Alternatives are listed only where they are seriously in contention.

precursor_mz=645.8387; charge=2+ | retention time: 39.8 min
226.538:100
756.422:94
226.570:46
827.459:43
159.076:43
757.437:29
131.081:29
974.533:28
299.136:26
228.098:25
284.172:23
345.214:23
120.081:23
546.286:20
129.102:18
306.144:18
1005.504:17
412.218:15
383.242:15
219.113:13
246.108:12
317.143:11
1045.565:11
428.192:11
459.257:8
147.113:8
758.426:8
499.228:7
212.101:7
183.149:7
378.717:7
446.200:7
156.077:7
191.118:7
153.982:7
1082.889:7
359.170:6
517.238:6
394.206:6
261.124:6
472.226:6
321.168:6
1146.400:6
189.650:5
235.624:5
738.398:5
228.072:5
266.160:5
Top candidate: SASAFAPISNPTK
Reliability: 99%
Modifications: none | Elemental formula: C57H91N15O19 | Mass error: +1.0 ppm | Share of listed intensity explained: 59% | Backbone bonds with an ion: 9 of 12 | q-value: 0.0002 | Residues the ladder does not order: S1-A2, P7-I8, P11-T12
Peaks accounted for:
* 756.422 = y7
* 827.459 = y8
* 159.076 = b2
* 131.081 = a2
* 974.533 = y9
* 299.136 = b4-18
* 228.098 = b3-18
* 345.214 = y3
* 120.081 = imm(F)
* 546.286 = y5
* 129.102 = y1-18
* 306.144 = internal SAF
* 412.218 = internal PISN
* 219.113 = internal AF
* 246.108 = b3
* 317.143 = b4
* 1045.565 = y10
* 459.257 = y4
* 147.113 = y1
* 212.101 = internal NP
* 378.717 = y7(2+)
* 446.200 = b5-18
* 191.118 = internal AF-28
* 517.238 = b6-18

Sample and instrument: Species: Fomitopsis pinicola. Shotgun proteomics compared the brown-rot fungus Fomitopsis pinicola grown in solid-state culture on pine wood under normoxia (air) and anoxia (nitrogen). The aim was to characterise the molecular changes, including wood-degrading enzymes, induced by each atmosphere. Proteolytic enzyme: trypsin. Instrument of acquisition: Orbitrap Exploris 480.